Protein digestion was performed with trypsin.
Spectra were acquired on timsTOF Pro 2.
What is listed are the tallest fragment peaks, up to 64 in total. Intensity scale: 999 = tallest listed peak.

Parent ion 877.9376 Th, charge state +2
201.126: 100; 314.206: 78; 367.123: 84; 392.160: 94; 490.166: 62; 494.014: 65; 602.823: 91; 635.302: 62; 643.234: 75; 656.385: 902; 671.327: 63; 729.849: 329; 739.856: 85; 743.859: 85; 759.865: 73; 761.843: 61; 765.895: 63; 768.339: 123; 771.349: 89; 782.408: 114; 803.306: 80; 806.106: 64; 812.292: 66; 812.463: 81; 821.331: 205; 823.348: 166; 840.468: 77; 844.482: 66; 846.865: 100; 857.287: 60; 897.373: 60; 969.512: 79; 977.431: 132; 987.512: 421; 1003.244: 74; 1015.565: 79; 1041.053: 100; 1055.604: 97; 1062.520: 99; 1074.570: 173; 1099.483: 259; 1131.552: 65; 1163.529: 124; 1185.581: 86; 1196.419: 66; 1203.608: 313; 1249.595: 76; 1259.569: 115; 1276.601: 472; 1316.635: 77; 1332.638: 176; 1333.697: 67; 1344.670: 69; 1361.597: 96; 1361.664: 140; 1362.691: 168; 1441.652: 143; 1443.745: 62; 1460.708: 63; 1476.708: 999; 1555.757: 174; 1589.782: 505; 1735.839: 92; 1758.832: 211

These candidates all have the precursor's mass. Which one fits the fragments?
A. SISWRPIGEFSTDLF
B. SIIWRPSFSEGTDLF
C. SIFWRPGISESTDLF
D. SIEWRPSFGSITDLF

SIIWRPSFSEGTDLF (B). Ion types: b and y; matched: 5 for A, 12 for B, 4 for C and 4 for D.

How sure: 0.99
Labelled peaks:
1476.708  b13
656.385  b5
1589.782  b14
729.849  b13-H2O++
1203.608  b10
1099.483  y10
1074.570  b9
1441.652  y12
1361.664  b12
768.339  y7
201.126  b2
1185.581  b10-H2O
969.512  b8-H2O
314.206  b3
840.468  b7
1344.670  b12-NH3